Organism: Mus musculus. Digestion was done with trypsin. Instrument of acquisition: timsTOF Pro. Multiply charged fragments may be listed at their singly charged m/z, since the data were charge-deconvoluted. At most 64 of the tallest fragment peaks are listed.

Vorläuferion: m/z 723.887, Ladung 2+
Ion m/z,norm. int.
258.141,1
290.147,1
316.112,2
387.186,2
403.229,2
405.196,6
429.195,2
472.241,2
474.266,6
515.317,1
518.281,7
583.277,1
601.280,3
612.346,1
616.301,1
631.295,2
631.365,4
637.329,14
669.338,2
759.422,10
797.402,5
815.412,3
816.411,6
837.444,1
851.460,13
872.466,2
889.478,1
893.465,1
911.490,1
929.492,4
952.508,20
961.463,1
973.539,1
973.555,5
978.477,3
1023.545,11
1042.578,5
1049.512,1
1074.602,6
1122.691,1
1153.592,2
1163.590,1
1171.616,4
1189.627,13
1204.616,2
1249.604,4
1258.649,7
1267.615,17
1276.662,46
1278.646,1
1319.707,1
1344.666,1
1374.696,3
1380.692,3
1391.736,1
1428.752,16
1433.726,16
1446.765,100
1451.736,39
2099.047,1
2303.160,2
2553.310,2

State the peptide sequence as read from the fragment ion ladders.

The uncharged mass of the precursor at m/z 723.887 (2+) is 1445.759 Da.

y ions in order from the C-terminus, measured from water plus a proton (19.018):
y ion 405.196: +386.178 = residues left unassigned
y ion 518.281: +113.085 = L/I
y ion 631.365: +113.084 = L/I
y ion 759.422: +128.057 = Q
y ion 973.555: +214.133 = a gap that fits L/I + T (order open)
y ion 1074.602: +101.047 = T
y ion 1189.627: +115.025 = D
y ion 1276.662: +87.035 = S
Delta (MH+ - last y): 170.10 = a gap that fits A + V, or G + L/I (order open)

Here is the b series, read from the N-terminus and starting from a proton (1.007):
b ion 258.141: +257.134 = a gap that fits A + W, or E + K, or R + T (order open)
b ion 816.411: +558.270 = residues left unassigned
b ion 929.492: +113.081 = L/I
b ion 1042.578: +113.086 = L/I
b ion 1171.616: +129.038 = E
MH+ - H2O - last b ion: 257.14 = a gap that fits E + K, or R + T (order open)

From these steps alone: {170.10}SDT{214.133}QLLE{257.14}. Read L as L or I.

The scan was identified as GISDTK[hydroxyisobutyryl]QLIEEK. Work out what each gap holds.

GI accounts for the 170.10 gap (calc. 170.106).
K[hydroxyisobutyryl] accounts for the 214.133 gap (calc. 214.132).
EK accounts for the 257.14 gap (calc. 257.138).
Whole peptide: calculated 1445.761 Da, measured 1445.759.

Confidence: fairly confident
Labelled peaks: y3 (405.196); y4 (518.281); y5 (631.365); y6 (759.422); y7 (973.555); y8 (1074.602); y9 (1189.627); y10 (1276.662); b3 (258.141); b7 (816.411); b8 (929.492); b9 (1042.578); b10 (1171.616); y3-H2O (387.186); y10-H2O (1258.649); p (1446.765)